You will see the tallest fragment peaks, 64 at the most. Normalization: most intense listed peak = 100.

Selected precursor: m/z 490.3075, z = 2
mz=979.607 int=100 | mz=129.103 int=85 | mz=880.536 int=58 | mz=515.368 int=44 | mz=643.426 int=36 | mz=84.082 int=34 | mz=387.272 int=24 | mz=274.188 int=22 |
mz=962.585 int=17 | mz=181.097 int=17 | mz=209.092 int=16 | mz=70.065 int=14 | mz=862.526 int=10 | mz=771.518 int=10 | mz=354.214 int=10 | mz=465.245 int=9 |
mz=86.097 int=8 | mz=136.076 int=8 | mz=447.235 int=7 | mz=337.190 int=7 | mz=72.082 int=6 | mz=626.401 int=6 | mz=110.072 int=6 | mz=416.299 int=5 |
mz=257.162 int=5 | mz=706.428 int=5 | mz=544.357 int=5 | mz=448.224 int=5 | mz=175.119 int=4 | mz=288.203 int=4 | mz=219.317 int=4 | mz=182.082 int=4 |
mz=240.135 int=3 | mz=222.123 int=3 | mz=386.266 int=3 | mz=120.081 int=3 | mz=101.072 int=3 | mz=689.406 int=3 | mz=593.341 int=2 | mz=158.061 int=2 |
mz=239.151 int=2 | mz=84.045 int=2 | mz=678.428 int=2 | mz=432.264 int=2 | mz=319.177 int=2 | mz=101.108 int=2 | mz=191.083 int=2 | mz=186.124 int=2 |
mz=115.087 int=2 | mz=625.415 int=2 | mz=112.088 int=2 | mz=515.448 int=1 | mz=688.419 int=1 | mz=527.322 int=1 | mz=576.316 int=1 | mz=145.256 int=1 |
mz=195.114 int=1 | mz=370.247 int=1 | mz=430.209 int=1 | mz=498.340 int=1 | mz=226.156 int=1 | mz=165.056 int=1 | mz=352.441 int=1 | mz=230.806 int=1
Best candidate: (-17.03)-QPKQKIRV
Conf.: firm
Also possible: nothing close
Modifications: cyclisation to pyroglutamate on the N-terminus | Elemental formula: C44H78N14O11 | Monoisotopic mass: 978.5974 Da | Error: +3.1 ppm | Intensity explained: 65% | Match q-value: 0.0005 | Precursor neutral mass: 978.600 Da | Stretches of unproven order: Q1-P2
Peak annotations: y2 274.188 | y3 387.272 | y4 515.368 | y5 643.426 | y6 771.518 | y6(2+) 386.266 | b2 209.092 | b3 337.190 | b4 465.245 | b5 593.341 | b6 706.428 | b7 862.526 | y2-NH3 257.162 | y3-NH3 370.247 | y4-NH3 498.340 | y5-NH3 626.401 | b2-H2O 191.083 | b3-H2O 319.177 | b4-H2O 447.235 | b4-NH3 448.224 | b5-NH3 576.316 | b6-H2O 688.419 | b6-NH3 689.406 | a1 84.045 | a2 181.097 | a6 678.428 | precursor 979.607 | PK internal 226.156 | PKQ internal 354.214 | P immonium 70.065 | V immonium 72.082 | K-NH3 immonium 84.082 | L/I immonium 86.097 | Q immonium 101.072 | K immonium 101.108 | R-NH3 immonium 112.088

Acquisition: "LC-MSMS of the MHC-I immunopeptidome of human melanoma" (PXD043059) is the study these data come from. Sample organism: Homo sapiens. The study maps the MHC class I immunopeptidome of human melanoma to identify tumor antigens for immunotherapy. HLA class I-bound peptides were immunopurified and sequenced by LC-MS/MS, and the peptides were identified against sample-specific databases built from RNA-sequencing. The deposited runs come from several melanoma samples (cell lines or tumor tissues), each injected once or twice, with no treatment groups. Sample conditions: extract: MHC class I immunoprecipitated peptides. Protease treatment was omitted before the peptides were measured. MS used: orbitrap.